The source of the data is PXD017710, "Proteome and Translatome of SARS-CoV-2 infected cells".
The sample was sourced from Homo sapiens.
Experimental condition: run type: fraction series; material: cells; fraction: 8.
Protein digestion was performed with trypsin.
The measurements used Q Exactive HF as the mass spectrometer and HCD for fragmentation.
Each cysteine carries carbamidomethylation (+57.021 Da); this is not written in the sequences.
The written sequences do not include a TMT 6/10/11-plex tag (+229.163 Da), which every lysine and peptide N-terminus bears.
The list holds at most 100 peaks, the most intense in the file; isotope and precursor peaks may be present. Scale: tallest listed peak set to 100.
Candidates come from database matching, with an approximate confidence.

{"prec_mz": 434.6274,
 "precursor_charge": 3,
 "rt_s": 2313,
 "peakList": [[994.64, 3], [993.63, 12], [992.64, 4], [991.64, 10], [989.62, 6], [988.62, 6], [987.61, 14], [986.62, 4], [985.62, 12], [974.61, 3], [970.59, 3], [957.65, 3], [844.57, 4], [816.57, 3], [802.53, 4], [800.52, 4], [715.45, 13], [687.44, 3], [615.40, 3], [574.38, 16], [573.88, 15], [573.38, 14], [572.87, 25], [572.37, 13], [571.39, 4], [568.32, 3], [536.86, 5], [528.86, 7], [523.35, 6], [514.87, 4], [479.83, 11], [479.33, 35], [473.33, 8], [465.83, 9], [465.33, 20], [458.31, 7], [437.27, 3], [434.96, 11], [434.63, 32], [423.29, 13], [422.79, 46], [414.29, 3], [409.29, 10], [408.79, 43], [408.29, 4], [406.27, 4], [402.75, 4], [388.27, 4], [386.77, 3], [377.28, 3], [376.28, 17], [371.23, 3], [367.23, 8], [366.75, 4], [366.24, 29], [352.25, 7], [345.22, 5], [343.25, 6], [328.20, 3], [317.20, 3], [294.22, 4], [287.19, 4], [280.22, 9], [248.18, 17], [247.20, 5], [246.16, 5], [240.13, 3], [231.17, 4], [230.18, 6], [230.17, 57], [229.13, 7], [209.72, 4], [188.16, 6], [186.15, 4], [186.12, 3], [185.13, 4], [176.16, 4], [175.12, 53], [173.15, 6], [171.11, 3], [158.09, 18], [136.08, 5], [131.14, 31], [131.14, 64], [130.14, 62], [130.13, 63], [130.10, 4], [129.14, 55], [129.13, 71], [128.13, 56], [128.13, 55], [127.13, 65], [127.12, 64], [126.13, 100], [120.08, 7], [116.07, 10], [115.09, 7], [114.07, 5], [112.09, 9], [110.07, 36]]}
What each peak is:
175.12  y1 +R
246.16  y2 +A
345.22  y3 +V
458.31  y4 +L
571.39  y5 +L
715.45  y7 +GS
294.22  b1^2+ +K
366.24  b3^2+ +GS
844.57  b4 +L
422.79  b4^2+
957.65  b5 +L
479.33  b5^2+
528.86  b6^2+ +V
158.09  y1-NH3
229.13  y2-NH3
328.20  y3-NH3
816.57  a4
434.63  prec^3+
371.23  GSLL internal
112.09  imm(R-NH3)
230.17  whole tag
126.13  reporter ion
127.12  reporter ion
127.13  reporter ion
128.13  reporter ion
128.13  reporter ion
129.13  reporter ion
129.14  reporter ion
130.13  reporter ion
130.14  reporter ion
131.14  reporter ion
131.14  reporter ion
231.17  whole tag isotope
366.75  b3^2+ isotope
423.29  b4^2+ isotope
434.96  prec^3+ isotope
479.83  b5^2+ isotope
Possible peptides:
- KGSLLVAR - secure, 99%
Mods: only the fixed ones | Formula: C53[13C]8H110N14[15N]2O14 | Calculated mass: 1300.8597 Da | Precursor mass error: +0.6 ppm | Backbone bonds with an ion: 6 of 7 | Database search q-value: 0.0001 | Protein match: V-type proton ATPase subunit S1 (ATP6AP1, Q15904) | Location: 380-387 | Neutral mass: 1300.860 Da